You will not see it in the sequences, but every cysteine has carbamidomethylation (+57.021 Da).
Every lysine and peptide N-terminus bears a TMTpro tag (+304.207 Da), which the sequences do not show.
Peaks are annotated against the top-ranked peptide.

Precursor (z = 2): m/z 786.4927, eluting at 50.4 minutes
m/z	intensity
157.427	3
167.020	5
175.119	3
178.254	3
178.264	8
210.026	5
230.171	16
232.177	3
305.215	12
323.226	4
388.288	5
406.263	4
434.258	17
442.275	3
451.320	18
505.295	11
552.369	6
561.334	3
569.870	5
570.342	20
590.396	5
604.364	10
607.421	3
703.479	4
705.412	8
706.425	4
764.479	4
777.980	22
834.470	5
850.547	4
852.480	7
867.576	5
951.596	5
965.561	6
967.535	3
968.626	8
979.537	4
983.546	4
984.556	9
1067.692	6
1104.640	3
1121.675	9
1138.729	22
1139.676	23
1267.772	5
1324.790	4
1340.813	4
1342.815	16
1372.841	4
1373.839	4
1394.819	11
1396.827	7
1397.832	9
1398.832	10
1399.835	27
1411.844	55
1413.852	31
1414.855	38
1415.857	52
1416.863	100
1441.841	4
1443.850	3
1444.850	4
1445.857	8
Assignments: 305.215 = intact tag; 406.263 = a1; 434.258 = b1; 451.320 = y1; 505.295 = b2; 561.334 = b7^2; 569.870 = y7^2; 590.396 = y2-NH3; 604.364 = b3; 607.421 = y2; 703.479 = y3-NH3; 705.412 = b4; 777.980 = prec-NH3^2; 834.470 = b5-H2O; 850.547 = y4-NH3; 852.480 = b5; 867.576 = y4; 951.596 = y5-NH3; 965.561 = b6; 968.626 = y5; 1067.692 = y6; 1104.640 = b7-NH3; 1121.675 = b7; 1138.729 = y7
Proposed peptide: EAVTFLRK
P(correct): 99%
Modified residues: only the fixed ones
Chemical formula: C60[13C]14H124N14[15N]4O18
Matched intensity: 27%
Bond coverage: 7 of 7
Observed mass: 1570.971 Da
Order not shown by the fragments: none

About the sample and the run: The analysed material came from Mus musculus. Digestion enzyme: trypsin. These are HCD spectra acquired on Orbitrap Fusion Lumos.